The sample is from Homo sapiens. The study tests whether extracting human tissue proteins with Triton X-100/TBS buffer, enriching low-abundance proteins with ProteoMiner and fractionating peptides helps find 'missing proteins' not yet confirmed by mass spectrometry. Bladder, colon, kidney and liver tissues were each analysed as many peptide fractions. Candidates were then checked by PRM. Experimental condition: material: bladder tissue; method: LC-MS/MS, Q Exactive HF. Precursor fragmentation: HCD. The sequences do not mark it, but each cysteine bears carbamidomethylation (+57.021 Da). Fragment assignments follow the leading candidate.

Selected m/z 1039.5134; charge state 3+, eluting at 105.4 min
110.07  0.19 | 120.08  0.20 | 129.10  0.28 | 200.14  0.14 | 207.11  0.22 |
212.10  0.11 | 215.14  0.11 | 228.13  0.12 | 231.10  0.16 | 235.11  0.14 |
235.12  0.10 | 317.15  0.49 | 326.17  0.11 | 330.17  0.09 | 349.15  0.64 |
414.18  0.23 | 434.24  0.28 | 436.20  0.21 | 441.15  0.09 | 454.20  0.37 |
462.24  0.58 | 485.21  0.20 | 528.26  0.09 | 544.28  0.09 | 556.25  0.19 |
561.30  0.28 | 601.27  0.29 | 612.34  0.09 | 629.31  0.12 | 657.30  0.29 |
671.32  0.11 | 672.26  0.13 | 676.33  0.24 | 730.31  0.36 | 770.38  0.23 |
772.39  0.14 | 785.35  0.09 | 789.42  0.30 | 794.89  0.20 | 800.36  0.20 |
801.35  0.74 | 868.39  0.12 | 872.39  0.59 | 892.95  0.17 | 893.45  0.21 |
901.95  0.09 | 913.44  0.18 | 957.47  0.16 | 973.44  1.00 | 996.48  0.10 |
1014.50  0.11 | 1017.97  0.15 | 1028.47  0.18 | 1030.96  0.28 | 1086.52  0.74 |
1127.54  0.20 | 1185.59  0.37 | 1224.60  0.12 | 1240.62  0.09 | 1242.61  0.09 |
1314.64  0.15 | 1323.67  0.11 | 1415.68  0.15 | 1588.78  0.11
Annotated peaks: 317.15 y3+ +PNS | 454.20 y4+ +H | 601.27 y5+ +F | 730.31 y6+ +E | 801.35 y7+ +A | 872.39 y8+ +A | 973.44 y9+ +T | 1086.52 y10+ +I | 1185.59 y11+ +V | 1314.64 y12+ +E | 1415.68 y13+ +T | 235.11 b2+ +SF | 349.15 b3+ +N | 462.24 b4+ +I | 561.30 b5+ +V | 676.33 b6+ +D | 789.42 b7+ +I | 1588.78 b14+ | 794.89 b14++ | 901.95 b16++ +LT | 436.20 y4-H2O+ | 544.28 b5-NH3+ | 772.39 b7-NH3+ | 892.95 b16-H2O++ | 893.45 b16-NH3++ | 957.47 b17-H2O++ | 207.11 a2+ | 434.24 a4+ | 200.14 int NI-CO | 212.10 int PN | 215.14 int LT | 228.13 int NI | 231.10 int TE | 235.12 int HP | 330.17 int TEV | 414.18 int EFH | 485.21 int AEFH | 672.26 int PANMEE | 110.07 imm. H | 120.08 imm. F
Match: SFNIVDIKPANMEELTEVITAAEFHPNS (confidence 99%)
Molecular formula: C138H214N34O46S; Calculated monoisotopic mass: 3115.5172 Da; Mass error: +0.4 ppm; Share of listed intensity explained: 75%; Cleavages seen: 18 of 27; Source protein: Serine/threonine-protein phosphatase 2A 55 kDa regulatory subunit B alpha isoform (PPP2R2A, P63151); Organism: Homo sapiens; Order not fixed by the main ion series: S1-F2, K8-E14, P26-S28